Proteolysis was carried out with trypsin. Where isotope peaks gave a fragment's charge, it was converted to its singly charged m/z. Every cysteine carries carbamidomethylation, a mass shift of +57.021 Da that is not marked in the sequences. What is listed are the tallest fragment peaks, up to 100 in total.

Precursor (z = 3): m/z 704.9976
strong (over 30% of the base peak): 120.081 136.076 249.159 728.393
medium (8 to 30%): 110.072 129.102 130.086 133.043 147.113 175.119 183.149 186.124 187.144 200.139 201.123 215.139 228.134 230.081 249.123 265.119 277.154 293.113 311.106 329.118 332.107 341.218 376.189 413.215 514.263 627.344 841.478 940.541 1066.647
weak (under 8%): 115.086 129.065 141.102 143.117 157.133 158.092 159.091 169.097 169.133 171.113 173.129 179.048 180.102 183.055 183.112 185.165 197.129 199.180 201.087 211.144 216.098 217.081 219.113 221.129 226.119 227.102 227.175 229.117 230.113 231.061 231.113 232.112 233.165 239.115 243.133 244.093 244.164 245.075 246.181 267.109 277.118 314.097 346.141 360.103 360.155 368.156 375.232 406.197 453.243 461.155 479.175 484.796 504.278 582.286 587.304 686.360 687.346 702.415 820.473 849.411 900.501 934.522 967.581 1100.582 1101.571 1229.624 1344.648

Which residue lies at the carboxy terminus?
Lysine (K).

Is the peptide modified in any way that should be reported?
No modification to report.

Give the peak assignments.
- 147.11: y1 +K
- 413.22: y3 +HE
- 514.26: y4 +T
- 627.34: y5 +L
- 728.39: y6 +T
- 841.48: y7 +I
- 940.54: y8 +V
- 1100.58: y9 +C
- 1229.62: y10 +E
- 1344.65: y11 +D
- 277.15: b2 +LY
- 406.20: b3 +E
- 129.10: y1-H2O
- 130.09: y1-NH3
- 249.12: y4-NH3++
- 249.16: a2
- 187.14: IT-CO internal
- 197.13: IT-H2O internal
- 215.14: IT internal
- 217.08: TD internal
- 231.06: DD internal
- 239.12: TH internal
- 245.08: DE internal
- 265.12: YE-CO internal
- 267.11: HE internal
- 277.12: EF internal
- 293.11: YE internal
- 314.10: TDD-H2O internal
- 332.11: TDD internal
- 360.10: DDE internal
- 368.16: THE internal
- 453.24: TLTH internal
- 461.16: TDDE internal
- 479.18: FTDD internal
- 110.07: immonium H
- 120.08: immonium F
- 133.04: immonium C(cam)
- 136.08: immonium Y
- 1101.57: y9 13C

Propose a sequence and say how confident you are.
1) LYEFTDDECVITLTHEK	high, 99%

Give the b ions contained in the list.
b2 and b3.

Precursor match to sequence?
Taking 704.9980 as the calculated m/z, the error equals -0.6 ppm.